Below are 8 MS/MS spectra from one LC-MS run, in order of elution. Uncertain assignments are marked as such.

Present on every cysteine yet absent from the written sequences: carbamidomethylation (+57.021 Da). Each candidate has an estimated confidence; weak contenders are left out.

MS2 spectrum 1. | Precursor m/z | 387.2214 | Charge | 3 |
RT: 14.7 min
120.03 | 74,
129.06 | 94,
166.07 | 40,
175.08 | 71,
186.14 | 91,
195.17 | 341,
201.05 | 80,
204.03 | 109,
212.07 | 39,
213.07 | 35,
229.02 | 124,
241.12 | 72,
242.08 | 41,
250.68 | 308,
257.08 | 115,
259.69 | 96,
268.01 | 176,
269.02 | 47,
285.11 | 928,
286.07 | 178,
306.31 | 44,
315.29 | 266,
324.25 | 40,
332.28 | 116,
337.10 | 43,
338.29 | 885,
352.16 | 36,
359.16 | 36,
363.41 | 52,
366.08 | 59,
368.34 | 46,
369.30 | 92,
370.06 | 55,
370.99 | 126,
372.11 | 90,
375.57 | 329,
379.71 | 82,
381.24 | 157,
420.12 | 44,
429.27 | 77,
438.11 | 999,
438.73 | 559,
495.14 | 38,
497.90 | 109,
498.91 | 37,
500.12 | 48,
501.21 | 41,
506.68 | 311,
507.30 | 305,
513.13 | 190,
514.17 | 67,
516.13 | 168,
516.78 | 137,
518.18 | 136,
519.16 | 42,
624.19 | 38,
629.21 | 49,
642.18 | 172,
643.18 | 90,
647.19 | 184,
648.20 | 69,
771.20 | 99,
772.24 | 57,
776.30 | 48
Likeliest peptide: KGPKTLQSGDK as its M+1 isotope (more likely than not); else ERDIEQKLK as its M+1 isotope (less likely)
The fragments do not clearly separate these candidates.
Identified fragments for the first candidate: 129.06 is y1-H2O, 186.14 is b2, 257.08 is b5^2, 268.01 is y5^2, 315.29 is y6-H2O^2, 324.25 is y6^2, 338.29 is b10^3, 381.24 is prec-H2O^3, 438.73 is y8^2, 497.90 is b10-H2O^2, 506.68 is b10^2, 516.13 is y10^2, 647.19 is y6, 648.20 is y6 isotope

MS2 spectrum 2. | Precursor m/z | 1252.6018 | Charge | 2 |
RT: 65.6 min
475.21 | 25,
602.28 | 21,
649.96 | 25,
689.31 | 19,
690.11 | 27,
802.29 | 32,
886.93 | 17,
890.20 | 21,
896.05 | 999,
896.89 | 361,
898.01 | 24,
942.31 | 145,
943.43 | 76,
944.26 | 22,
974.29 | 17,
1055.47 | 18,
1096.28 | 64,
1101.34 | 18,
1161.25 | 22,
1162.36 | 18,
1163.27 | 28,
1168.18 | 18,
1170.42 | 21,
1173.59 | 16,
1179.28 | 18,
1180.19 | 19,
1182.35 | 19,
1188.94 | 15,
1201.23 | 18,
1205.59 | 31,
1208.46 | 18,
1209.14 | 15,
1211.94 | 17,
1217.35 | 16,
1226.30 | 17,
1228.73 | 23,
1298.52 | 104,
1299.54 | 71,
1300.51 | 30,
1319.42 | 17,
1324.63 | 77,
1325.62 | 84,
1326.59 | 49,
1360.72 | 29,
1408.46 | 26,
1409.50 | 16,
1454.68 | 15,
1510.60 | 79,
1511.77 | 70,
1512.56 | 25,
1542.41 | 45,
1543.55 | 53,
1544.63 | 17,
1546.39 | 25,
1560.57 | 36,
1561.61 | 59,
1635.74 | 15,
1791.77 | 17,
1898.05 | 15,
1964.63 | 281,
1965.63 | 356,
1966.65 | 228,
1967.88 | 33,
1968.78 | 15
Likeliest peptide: ICAFN(+0.98)TEGVGEPATIPGSVVAQ(+0.98)ER (more likely than not); else ICAFN(+0.98)TEGVGEPATIPGSVVAQER as its M+1 isotope (less likely)
A deamidated peptide is hard to tell from a heavier isotope of the unmodified one.
Identified fragments for the first candidate: 475.21 is b4-NH3, 690.11 is b6-H2O, 1161.25 is b11-H2O, 1228.73 is y12, 1325.62 is y13, 1326.59 is y13 isotope, 1543.55 is b15-H2O, 1561.61 is b15

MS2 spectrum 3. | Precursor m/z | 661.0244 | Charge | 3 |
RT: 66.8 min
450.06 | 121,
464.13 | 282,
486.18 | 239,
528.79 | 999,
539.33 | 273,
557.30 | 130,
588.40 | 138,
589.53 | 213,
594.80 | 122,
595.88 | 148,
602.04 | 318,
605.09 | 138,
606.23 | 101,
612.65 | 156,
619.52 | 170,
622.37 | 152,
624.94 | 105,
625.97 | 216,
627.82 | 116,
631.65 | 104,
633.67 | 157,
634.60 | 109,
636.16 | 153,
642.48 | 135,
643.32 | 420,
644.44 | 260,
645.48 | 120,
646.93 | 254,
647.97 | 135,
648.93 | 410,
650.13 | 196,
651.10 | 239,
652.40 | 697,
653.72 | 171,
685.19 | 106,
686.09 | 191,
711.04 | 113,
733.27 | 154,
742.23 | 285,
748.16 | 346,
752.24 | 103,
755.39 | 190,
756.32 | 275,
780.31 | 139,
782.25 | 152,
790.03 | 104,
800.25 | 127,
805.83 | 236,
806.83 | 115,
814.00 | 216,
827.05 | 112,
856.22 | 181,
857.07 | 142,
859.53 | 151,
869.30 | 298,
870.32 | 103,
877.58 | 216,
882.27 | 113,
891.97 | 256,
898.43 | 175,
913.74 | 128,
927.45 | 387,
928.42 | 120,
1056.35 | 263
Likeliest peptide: unidentified

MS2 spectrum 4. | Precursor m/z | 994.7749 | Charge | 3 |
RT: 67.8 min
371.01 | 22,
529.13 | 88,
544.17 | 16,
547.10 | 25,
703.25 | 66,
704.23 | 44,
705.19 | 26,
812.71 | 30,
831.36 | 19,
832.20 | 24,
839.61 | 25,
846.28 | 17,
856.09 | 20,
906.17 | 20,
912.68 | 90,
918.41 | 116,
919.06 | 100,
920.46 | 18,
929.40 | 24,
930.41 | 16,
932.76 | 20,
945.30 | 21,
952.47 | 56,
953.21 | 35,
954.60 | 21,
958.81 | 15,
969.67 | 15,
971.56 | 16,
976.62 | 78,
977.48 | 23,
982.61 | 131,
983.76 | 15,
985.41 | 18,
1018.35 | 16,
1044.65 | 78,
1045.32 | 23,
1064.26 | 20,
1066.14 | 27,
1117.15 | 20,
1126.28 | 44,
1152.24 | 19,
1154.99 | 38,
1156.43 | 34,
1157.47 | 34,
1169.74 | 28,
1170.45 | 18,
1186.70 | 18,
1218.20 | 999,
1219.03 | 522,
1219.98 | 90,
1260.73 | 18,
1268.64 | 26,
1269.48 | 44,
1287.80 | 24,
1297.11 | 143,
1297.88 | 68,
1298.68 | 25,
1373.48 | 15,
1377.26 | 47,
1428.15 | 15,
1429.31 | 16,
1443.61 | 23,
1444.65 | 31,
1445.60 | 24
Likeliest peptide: EVCGTPSYLAPEIIQCSMDDGHPGYGK as its M+1 isotope (highly likely)
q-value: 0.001
Identified fragments: 529.13 is b5-H2O, 547.10 is b5, 839.61 is y15^2, 912.68 is y25-H2O^3, 918.41 is y25^3, 945.30 is y9, 952.47 is y17^2, 1044.65 is y19^2, 1126.28 is y20^2, 1157.47 is b11-H2O, 1169.74 is y21^2, 1218.20 is y22^2, 1268.64 is y23^2, 1297.11 is y24^2, 1377.26 is y25^2

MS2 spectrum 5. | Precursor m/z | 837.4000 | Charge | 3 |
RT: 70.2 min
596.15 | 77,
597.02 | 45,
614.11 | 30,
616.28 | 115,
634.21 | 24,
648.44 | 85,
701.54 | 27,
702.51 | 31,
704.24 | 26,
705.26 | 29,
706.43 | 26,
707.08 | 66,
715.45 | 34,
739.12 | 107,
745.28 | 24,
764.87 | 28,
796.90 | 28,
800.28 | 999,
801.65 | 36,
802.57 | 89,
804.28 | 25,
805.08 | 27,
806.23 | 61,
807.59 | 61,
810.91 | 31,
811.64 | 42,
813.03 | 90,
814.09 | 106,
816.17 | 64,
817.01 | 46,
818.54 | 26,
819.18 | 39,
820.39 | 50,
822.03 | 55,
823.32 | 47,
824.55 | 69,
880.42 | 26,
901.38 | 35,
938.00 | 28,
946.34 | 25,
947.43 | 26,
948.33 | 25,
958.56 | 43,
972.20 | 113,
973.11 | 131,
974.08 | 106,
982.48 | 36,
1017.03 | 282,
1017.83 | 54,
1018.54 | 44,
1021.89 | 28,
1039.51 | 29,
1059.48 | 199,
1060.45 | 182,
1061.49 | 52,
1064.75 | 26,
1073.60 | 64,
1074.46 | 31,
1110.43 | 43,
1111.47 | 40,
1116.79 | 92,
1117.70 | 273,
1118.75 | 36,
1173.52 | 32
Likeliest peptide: FESISADQMTLSWLPPKDDGGSK as its M+1 isotope (about even)
Identified fragments: 1017.03 is y19^2, 1116.79 is y21^2

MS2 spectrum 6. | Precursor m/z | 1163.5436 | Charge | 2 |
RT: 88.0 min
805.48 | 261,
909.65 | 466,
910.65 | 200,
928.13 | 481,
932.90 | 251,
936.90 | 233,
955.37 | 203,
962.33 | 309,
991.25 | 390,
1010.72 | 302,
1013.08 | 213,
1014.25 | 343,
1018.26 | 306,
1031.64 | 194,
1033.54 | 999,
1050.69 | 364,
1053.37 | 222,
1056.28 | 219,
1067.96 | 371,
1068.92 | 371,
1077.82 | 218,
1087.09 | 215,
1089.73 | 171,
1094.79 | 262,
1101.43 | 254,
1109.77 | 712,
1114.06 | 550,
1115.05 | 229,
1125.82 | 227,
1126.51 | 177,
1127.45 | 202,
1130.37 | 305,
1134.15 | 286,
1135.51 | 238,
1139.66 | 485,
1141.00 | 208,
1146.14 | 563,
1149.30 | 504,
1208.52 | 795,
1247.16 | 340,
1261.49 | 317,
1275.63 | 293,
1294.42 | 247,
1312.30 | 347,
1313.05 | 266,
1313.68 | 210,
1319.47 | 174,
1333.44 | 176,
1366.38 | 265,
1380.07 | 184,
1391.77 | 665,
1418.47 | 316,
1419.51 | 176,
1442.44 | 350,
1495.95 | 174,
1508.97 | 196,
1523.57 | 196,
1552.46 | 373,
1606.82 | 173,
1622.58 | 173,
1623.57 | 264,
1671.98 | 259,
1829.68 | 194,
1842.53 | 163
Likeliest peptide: CDACPVGFTGPMVQGVGINFAK as its M+1 isotope (less likely); else CDACPVGFTGPMVQ(+0.98)GVGINFAK (less likely)
A deamidated peptide is hard to tell from a heavier isotope of the unmodified one.
Identified fragments for the first candidate: 805.48 is y8, 1275.63 is b12-H2O, 1418.47 is y14, 1419.51 is y14 isotope, 1829.68 is b18-NH3

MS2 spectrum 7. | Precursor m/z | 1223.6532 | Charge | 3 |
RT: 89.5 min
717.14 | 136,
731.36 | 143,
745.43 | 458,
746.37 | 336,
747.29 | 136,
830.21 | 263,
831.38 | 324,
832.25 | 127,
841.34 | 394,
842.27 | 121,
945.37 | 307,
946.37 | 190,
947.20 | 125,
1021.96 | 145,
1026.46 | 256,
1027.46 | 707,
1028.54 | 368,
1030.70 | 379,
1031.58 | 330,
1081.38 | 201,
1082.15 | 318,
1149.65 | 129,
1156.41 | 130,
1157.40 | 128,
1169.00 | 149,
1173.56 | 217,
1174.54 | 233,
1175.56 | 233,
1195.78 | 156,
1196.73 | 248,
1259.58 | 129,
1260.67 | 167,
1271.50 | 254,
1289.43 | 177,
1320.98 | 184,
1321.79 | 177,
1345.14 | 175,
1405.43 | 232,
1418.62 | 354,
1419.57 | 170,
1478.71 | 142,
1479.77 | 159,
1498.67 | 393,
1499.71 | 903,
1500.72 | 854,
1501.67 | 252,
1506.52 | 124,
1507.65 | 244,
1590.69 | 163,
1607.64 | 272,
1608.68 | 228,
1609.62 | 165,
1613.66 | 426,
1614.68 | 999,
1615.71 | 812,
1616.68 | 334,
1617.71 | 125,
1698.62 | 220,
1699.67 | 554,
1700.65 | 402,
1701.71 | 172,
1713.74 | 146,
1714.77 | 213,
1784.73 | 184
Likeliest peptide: LQ(+0.98)VFLNTYGIQTQTPQQVEPIQIWPQQELVK as its M+1 isotope (less likely); else LQVFLNTYGIQTQTPQ(+0.98)QVEPIQIWPQQELVK as its M+1 isotope (less likely); else LQVFLNTYGIQTQ(+0.98)TPQQ(+0.98)VEPIQIWPQQELVK (less likely); else LQVFLNTYGIQTQ(+0.98)TPQ(+0.98)QVEPIQIWPQQELVK (less likely)
Identified fragments for the first candidate: 841.34 is y7, 842.27 is y7 isotope, 1027.46 is y8, 1028.54 is y8 isotope, 1030.70 is y17^2, 1081.38 is y18^2, 1195.78 is y20^2, 1259.58 is y21^2, 1320.98 is b23^2, 1345.14 is y23^2, 1478.71 is y12, 1507.65 is b13, 1607.64 is y13, 1713.74 is y29^2

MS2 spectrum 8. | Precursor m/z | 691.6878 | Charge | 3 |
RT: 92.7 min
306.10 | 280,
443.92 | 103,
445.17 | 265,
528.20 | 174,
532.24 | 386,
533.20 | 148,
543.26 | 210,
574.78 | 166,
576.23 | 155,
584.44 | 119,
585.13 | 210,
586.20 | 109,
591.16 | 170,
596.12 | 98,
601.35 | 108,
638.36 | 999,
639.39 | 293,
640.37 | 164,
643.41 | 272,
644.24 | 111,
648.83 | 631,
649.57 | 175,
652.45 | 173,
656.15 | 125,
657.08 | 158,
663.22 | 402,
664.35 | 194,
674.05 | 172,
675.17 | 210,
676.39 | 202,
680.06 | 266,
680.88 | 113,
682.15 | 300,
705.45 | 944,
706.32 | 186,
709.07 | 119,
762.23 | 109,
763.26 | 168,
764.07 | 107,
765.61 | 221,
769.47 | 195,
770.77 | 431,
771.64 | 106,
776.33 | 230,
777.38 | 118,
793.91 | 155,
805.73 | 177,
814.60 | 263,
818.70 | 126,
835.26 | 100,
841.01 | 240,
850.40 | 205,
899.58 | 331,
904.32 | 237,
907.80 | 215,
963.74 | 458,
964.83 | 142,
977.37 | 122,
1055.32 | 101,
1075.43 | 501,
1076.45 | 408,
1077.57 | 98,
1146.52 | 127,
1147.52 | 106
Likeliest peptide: N(+0.98)GQVELHEFLQLMSAVQK as its M+1 isotope (highly likely)
Identified fragments: 445.17 is y4, 528.20 is b9^2, 532.24 is y5, 533.20 is y5 isotope, 638.36 is y11-H2O^2, 648.83 is b11^2, 663.22 is y6, 664.35 is y6 isotope, 705.45 is b12^2, 770.77 is b13^2, 776.33 is y7, 777.38 is y7 isotope, 814.60 is b14^2, 841.01 is b15-H2O^2, 899.58 is b16^2, 904.32 is y8, 963.74 is b17^2, 1055.32 is b9

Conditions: Protein digestion was performed with trypsin. Fragmentation type: CID. Expect fragment mass errors of up to 0.5 m/z.